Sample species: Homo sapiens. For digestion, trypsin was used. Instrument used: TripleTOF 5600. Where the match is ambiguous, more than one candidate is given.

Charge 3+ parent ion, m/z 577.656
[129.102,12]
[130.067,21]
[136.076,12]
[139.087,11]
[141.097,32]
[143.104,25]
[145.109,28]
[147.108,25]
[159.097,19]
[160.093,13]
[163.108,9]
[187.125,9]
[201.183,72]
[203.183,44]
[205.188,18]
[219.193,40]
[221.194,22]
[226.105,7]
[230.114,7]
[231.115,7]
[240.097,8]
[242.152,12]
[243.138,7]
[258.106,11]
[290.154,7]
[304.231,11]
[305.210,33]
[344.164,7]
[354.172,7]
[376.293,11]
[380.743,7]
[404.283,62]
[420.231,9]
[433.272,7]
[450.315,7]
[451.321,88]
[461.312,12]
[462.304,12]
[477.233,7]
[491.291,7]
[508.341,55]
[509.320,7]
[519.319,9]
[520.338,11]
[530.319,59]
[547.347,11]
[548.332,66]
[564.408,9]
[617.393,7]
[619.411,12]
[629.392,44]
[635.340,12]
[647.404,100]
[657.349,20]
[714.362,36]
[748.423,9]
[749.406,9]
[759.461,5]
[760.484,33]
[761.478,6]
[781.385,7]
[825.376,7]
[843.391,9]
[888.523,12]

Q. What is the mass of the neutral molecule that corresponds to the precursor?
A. 1729.946 Da [(m/z − 1.00728) × 3].

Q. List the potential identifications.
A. [iTRAQ8plex]-VGSVLQEGC[Methylthio]GK[iTRAQ8plex], fairly confident, 90%

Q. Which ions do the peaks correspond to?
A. 451.321 y1 +K[iTRAQ8plex], 508.341 y2 +G, 657.349 y3 +C[Methylthio], 714.362 y4 +G, 843.391 y5 +E, 404.283 b1 +[iTRAQ8plex]-V, 548.332 b3 +GS, 647.404 b4 +V, 760.484 b5 +L, 825.376 y5-H2O, 477.233 y6-H2O++, 530.319 b3-H2O, 629.392 b4-H2O, 376.293 a1, 520.338 a3, 619.411 a4, 242.152 int. LQ

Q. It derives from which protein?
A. Succinate dehydrogenase [ubiquinone] flavoprotein subunit, mitochondrial (SDHA, P31040), residues 528 to 538.

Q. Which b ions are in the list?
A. b1, b3, b4 and b5.